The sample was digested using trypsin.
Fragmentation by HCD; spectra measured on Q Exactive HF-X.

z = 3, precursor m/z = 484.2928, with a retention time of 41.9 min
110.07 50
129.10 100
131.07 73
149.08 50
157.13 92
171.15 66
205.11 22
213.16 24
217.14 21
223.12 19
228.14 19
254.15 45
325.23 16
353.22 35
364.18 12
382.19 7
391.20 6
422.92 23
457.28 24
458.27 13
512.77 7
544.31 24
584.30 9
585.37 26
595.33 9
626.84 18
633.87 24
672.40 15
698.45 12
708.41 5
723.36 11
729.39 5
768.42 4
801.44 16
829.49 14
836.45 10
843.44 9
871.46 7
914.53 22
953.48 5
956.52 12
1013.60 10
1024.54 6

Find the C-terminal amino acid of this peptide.
Lysine [K].

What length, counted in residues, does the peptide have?
14 residues in total.

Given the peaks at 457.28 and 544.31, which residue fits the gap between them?
A difference of 87.03 is observed; it matches serine (S), residue mass 87.03.

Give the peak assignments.
457.28 -> y(4), 544.31 -> y(5), 672.40 -> y(6), 801.44 -> y(7), 914.53 -> y(8), 1013.60 -> y(9), 633.87 -> y(12)++, 422.92 -> y(12)+++, 129.10 -> y(1)-H2O, 157.13 -> a(2), 254.15 -> int PGV, 353.22 -> int PGVV

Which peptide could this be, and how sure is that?
1) ALPGVVIEKSPNVK, 99%